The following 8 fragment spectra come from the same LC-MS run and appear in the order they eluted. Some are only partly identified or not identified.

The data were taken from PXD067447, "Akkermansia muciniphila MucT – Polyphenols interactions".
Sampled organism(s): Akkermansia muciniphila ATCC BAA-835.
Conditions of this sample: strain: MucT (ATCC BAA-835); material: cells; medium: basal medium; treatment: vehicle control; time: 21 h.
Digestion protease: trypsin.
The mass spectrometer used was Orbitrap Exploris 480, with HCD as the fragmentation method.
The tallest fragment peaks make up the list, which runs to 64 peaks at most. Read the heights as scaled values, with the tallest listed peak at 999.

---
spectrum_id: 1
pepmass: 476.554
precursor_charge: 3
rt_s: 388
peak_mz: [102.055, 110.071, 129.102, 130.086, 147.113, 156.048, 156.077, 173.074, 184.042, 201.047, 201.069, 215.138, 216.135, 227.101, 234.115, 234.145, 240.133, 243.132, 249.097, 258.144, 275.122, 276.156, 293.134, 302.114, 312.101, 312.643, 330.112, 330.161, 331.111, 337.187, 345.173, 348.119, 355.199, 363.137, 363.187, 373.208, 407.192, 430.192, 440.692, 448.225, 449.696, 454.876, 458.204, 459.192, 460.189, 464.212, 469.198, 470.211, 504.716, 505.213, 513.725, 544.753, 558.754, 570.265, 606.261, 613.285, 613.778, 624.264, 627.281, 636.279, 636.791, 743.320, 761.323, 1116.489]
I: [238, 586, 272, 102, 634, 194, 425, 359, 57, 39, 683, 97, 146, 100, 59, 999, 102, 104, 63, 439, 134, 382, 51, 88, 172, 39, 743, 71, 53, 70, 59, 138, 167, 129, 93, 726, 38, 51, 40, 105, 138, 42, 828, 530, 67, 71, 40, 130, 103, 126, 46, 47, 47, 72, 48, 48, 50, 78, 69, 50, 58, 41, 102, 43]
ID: unknown

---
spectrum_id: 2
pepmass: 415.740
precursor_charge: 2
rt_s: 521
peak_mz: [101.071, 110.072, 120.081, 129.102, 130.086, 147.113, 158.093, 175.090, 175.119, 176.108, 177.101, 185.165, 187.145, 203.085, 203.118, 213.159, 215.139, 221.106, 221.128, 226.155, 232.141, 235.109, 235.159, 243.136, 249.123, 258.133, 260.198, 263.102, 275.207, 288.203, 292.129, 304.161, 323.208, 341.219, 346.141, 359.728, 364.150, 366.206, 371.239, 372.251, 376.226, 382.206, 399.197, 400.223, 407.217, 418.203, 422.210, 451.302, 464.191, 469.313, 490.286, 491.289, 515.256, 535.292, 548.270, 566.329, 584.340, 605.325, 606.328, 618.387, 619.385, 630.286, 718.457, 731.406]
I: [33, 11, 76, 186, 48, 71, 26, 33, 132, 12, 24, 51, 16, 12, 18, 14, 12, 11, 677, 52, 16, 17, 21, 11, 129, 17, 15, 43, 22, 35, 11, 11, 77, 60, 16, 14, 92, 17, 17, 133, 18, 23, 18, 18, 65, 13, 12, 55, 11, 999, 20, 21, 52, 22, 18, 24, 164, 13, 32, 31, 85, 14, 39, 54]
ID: no confident match

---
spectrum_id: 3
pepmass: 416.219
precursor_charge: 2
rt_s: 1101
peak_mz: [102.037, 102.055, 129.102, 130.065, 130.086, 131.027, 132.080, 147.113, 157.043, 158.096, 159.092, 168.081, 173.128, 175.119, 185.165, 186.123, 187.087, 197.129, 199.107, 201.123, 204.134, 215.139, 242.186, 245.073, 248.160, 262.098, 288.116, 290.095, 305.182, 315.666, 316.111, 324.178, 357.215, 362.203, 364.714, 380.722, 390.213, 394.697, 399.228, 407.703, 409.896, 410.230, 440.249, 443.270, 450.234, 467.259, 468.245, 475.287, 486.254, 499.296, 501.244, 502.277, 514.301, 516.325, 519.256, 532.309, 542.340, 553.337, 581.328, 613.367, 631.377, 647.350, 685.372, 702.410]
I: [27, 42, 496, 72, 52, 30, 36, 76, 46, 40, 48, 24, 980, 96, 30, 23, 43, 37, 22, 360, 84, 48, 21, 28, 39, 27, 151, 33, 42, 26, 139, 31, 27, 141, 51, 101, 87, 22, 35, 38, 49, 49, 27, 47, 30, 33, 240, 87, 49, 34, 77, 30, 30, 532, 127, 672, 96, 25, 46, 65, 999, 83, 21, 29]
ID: not identified
Some peaks fit a peptide that may have been co-isolated: SLVGLGGTK/2 at m/z 416.25, with y1 147.113, b2 201.123, y2 248.160, y3 305.182, b4 357.215, y4 362.203, y5 475.287, y6 532.309, y7 631.377

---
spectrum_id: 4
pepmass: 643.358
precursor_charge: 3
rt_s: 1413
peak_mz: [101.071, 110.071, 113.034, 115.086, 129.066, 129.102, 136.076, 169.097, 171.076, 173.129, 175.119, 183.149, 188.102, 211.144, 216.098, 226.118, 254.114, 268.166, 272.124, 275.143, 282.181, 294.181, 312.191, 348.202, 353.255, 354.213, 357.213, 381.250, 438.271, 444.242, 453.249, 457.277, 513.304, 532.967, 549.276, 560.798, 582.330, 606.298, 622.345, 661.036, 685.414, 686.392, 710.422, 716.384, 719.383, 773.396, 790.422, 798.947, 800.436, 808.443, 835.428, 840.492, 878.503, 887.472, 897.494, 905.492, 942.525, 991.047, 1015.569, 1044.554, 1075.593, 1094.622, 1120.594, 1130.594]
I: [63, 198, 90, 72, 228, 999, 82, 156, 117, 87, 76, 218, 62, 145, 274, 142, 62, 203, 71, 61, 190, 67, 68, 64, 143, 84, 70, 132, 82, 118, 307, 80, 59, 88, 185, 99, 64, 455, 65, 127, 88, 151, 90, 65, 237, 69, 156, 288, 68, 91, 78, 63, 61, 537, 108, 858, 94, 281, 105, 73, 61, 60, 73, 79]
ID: no reliable match

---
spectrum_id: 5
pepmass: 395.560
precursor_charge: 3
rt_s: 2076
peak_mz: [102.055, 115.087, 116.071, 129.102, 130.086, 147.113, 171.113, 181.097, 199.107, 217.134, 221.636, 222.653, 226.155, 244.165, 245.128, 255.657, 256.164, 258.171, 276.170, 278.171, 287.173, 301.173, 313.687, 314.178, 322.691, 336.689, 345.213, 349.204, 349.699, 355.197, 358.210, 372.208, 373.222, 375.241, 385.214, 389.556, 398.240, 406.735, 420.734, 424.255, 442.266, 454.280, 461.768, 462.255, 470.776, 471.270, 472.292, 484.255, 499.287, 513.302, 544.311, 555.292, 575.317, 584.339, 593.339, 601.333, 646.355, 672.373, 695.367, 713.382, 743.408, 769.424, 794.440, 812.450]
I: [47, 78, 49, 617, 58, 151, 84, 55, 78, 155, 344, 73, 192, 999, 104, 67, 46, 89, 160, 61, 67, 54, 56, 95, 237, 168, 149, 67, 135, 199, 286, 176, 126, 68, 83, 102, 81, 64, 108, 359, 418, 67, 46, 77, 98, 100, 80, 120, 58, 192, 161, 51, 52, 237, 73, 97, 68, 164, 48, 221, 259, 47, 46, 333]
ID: K(+42.01)PGTKNTTAPK 0.55; KPGTK(+42.01)NTTAPK 0.05
Ions assigned for the first candidate:
mz,ion
129.102,y1-H2O
130.086,y1-NH3
147.113,y1
226.155,y2-H2O
244.165,y2
385.214,b7(2+)
389.556,prec-H2O(3+)
398.240,y4-H2O
462.255,b9-H2O(2+)
499.287,y5-H2O
769.424,b7

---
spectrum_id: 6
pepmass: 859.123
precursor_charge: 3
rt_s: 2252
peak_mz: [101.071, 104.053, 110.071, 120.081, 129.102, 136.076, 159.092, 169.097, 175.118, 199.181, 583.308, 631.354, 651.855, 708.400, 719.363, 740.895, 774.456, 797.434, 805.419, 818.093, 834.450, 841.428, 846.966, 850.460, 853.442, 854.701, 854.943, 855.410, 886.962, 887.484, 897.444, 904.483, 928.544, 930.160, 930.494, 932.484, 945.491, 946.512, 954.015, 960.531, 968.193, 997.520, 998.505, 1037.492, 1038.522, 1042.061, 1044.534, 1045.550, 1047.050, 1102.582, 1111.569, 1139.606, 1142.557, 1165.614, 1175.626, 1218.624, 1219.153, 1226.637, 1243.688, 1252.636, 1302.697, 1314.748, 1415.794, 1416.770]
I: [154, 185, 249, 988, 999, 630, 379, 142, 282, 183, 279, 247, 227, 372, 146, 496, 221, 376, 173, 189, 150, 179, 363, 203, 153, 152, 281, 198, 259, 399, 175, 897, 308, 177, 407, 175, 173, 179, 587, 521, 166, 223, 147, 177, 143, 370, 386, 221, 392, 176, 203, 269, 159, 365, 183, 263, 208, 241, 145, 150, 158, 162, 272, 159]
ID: not identified

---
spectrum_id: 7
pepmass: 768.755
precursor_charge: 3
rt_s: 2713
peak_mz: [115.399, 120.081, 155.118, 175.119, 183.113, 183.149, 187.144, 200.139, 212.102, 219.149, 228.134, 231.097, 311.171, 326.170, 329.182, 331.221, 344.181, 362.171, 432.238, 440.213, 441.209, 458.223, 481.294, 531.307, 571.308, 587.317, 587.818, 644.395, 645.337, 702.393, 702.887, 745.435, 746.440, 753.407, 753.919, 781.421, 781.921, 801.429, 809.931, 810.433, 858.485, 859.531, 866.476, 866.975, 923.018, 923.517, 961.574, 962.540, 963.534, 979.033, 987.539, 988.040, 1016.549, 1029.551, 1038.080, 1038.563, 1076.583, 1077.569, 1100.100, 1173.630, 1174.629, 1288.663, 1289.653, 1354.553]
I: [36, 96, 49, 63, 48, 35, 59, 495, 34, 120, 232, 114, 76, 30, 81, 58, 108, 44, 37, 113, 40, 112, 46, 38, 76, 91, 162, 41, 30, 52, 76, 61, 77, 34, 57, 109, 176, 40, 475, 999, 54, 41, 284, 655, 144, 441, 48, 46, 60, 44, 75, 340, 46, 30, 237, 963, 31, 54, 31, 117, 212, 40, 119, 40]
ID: unassigned

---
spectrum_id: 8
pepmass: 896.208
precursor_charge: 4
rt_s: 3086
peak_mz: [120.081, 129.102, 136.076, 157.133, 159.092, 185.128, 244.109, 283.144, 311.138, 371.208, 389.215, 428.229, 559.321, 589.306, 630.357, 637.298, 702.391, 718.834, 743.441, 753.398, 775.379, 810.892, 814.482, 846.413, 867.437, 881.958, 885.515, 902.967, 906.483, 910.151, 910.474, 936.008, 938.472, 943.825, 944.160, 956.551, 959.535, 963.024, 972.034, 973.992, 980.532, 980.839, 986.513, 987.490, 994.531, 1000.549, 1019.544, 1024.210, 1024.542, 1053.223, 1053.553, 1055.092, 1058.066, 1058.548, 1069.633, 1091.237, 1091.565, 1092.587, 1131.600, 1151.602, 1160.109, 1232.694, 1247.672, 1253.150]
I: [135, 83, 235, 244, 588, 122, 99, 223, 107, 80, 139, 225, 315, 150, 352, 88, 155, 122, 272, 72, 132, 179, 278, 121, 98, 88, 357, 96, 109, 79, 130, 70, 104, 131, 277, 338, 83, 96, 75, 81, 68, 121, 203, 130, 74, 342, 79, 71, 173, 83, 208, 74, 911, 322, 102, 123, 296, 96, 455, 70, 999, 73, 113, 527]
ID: YFNSLQTSETFSWLRDKTASFIEKLGGTQAR 0.90
Elemental formula: C161H245N43O50
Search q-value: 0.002
From protein: 1-deoxy-D-xylulose-5-phosphate synthase (dxs, B2UMV1)
Species: Akkermansia muciniphila
Ions assigned:
mz,ion
120.081,immonium F
136.076,immonium Y
159.092,immonium W
283.144,a2
311.138,b2
589.306,y6
702.391,y7
910.151,y24(3+)
943.825,y25(3+)
944.160,y25(3+) isotope
959.535,y9
986.513,y26(3+)
1024.210,y27(3+)
1024.542,y27(3+) isotope
1053.223,y28(3+)
1053.553,y28(3+) isotope
1091.237,y29(3+)
1091.565,y29(3+) isotope
1247.672,y22-H2O(2+)